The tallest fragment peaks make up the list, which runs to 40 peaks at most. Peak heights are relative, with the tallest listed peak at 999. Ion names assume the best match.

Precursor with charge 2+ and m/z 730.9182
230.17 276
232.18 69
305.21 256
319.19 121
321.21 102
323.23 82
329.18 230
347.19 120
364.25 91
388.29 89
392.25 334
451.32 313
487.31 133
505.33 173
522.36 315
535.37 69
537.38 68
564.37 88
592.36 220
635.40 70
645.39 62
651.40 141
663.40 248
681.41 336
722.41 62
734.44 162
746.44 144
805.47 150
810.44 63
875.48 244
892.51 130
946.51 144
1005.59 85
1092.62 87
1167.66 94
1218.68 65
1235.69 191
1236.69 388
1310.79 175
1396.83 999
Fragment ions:
y1 +K(tmtpro) 451.32
y2 +A 522.36
y3 +E 651.40
b1 +(tmtpro)-S 392.25
b2 +L 505.33
b3 +S 592.36
b4 +A 663.40
b5 +M(ox) 810.44
y4-CH4SO 734.44
y5-CH4SO 805.47
y6-CH4SO 892.51
y7-CH4SO 1005.59
b4-H2O 645.39
b5-CH4SO 746.44
b6-CH4SO 875.48
b7-CH4SO 946.51
a1 364.25
a3 564.37
a4 635.40
tag ion 305.21
Proposed peptides:
  (tmtpro)-SLSAM(ox)EAK(tmtpro) [99%]
Calculated mass: 1459.8202 Da; Backbone bonds with an ion: 7 of 7; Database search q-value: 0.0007; Taxon: Mus musculus

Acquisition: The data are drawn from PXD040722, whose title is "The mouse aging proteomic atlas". The analysed material came from Mus musculus. Conditions of this sample: strain: C57BL/6J; genotype: wild type; mixed in run: ages 6, 15, 24 and 30 months. Protein cleavage by trypsin. Measured on Orbitrap Fusion Lumos.